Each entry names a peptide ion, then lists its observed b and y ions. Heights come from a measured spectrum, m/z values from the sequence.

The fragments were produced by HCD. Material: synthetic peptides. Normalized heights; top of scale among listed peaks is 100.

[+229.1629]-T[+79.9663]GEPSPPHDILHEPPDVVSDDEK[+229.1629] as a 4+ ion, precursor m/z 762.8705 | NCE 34
376.276	70	y_1+
411.184	9	b_1+
505.318	49	y_2+
556.752	5	b_8++
573.936	8	b_13+++
597.248	35	b_3+
606.287	15	b_14+++
614.266	26	b_9++
616.814	5	y_9++
620.345	41	y_3+
665.340	61	y_10++
670.808	20	b_10++
676.980	45	b_16+++
710.003	9	b_17+++
727.350	24	b_11++
735.372	40	y_4+
781.333	18	b_5+
795.879	15	b_12++
822.404	100	y_5+
860.401	32	b_13++
921.473	24	y_6+
1014.967	9	b_16++
1020.541	6	y_7+
1135.568	5	y_8+
1232.621	7	y_9+
1329.674	6	y_10+

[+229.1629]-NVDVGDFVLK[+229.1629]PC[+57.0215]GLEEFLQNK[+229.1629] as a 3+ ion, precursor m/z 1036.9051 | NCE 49
344.213	74	b_1+
366.234	1	y_4++
376.276	17	y_1+
443.282	21	b_2+
490.319	12	y_2+
558.308	100	b_3+
618.377	6	y_3+
657.377	13	b_4+
714.398	9	b_5+
731.461	6	y_4+
773.456	2	b_10++
829.425	77	b_6+
878.530	3	y_5+
976.494	20	b_7+
1075.562	8	b_8+
1188.646	3	b_9+

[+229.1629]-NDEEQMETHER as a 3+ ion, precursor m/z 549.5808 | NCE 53
175.119	40	y_1+
221.114	8	y_3++
304.162	17	y_2+
344.213	25	b_1+
441.220	12	y_3+
459.240	100	b_2+
542.268	13	y_4+
588.283	44	b_3+
671.311	7	y_5+
717.325	16	b_4+
802.351	4	y_6+
845.384	4	b_5+

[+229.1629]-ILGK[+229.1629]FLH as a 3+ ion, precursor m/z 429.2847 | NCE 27
156.077	66	y_1+
269.161	5	y_2+
343.254	2	b_1+
435.812	26	b_4++
456.338	1	b_2+
472.300	2	y_6++
509.347	61	b_5++
565.889	100	b_6++

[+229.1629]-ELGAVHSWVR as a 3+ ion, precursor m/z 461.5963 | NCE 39
175.119	40	y_1+
274.187	7	y_2+
342.682	25	y_5++
359.213	26	b_1+
392.217	2	y_6++
418.745	7	b_6++
460.267	20	y_3+
462.261	9	b_7++
472.297	14	b_2+
512.788	2	y_9++
529.318	71	b_3+
547.299	86	y_4+
600.355	100	b_4+
684.358	27	y_5+
699.424	29	b_5+
783.426	2	y_6+
911.485	2	y_8+

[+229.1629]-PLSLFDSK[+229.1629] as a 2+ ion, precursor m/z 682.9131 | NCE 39
327.223	4	b_1+
376.276	17	y_1+
440.307	32	b_2+
463.308	100	y_2+
527.339	34	b_3+
578.335	18	y_3+
640.423	18	b_4+
725.403	20	y_4+
787.492	7	b_5+
838.487	9	y_5+
902.518	25	b_6+
925.519	14	y_6+
989.551	3	b_7+
1038.603	5	y_7+

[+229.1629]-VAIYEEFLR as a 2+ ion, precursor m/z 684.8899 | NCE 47
175.119	100	y_1+
288.203	10	y_2+
329.239	55	b_1+
400.276	79	b_2+
435.271	25	y_3+
513.360	69	b_3+
564.314	16	y_4+
676.423	36	b_4+
693.357	5	y_5+
805.466	42	b_5+
856.420	8	y_6+
934.508	18	b_6+
969.504	4	y_7+
1040.541	12	y_8+
1081.577	1	b_7+